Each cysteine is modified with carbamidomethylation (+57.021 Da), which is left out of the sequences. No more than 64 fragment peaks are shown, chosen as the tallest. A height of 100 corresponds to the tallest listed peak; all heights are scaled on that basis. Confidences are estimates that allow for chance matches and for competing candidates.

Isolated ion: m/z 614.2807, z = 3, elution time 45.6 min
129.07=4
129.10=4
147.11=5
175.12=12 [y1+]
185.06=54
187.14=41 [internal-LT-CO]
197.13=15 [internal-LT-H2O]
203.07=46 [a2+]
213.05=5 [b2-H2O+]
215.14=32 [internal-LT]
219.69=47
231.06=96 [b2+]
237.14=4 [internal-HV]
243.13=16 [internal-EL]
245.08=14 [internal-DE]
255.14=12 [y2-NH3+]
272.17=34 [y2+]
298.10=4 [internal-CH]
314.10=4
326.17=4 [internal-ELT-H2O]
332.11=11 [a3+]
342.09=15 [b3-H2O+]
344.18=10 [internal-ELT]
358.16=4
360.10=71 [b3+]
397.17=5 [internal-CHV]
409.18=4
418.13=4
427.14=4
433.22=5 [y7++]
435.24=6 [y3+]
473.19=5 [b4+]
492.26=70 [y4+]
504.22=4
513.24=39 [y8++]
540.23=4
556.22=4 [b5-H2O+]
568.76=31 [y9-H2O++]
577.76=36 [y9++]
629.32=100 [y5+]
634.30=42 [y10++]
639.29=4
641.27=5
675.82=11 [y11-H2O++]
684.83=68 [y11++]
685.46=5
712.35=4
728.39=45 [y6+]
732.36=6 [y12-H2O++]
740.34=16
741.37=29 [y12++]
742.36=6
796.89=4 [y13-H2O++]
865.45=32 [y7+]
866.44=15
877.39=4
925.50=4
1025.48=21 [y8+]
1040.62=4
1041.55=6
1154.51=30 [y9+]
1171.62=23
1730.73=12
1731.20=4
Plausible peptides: {"DDELTIECHVHGYPR": "99%"}
Formula: C78H117N23O27S
Monoisotopic mass: 1839.8210 Da
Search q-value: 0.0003
Species: Drosophila melanogaster

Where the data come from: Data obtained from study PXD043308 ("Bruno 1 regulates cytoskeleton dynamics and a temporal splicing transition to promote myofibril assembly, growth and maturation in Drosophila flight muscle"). Biological source: Drosophila melanogaster. The sample: material: flight muscle. The proteins underwent trypsin digestion. Mass spectrometer: Q Exactive HF. Fragmentation method: HCD.